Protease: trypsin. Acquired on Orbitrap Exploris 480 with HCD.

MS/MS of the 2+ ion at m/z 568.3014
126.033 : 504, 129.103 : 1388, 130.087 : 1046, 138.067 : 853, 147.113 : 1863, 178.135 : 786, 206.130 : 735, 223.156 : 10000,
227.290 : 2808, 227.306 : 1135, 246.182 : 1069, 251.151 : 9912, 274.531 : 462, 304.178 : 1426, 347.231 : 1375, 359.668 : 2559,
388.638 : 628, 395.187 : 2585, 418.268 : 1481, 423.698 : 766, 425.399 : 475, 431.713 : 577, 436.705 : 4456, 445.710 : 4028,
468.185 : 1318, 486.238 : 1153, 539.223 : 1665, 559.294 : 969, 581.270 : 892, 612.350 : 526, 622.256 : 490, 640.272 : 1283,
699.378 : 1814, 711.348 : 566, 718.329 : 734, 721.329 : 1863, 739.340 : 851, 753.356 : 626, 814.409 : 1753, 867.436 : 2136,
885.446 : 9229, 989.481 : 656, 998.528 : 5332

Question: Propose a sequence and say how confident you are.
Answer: HLADSGHATVK
Confidence: highly likely, 90%
Not ruled out: none close

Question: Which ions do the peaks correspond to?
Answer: 129.103 = y1-H2O, 130.087 = y1-NH3, 147.113 = y1, 223.156 = a2, 246.182 = y2, 251.151 = b2, 304.178 = b3-H2O, 347.231 = y3, 359.668 = b7++, 395.187 = b8++, 418.268 = y4, 436.705 = b9-H2O++, 445.710 = b9++, 486.238 = b10-H2O++, 559.294 = p-H2O++, 581.270 = b6, 612.350 = y6, 699.378 = y7, 718.329 = b7, 814.409 = y8, 867.436 = y9-H2O, 885.446 = y9, 989.481 = b10, 998.528 = y10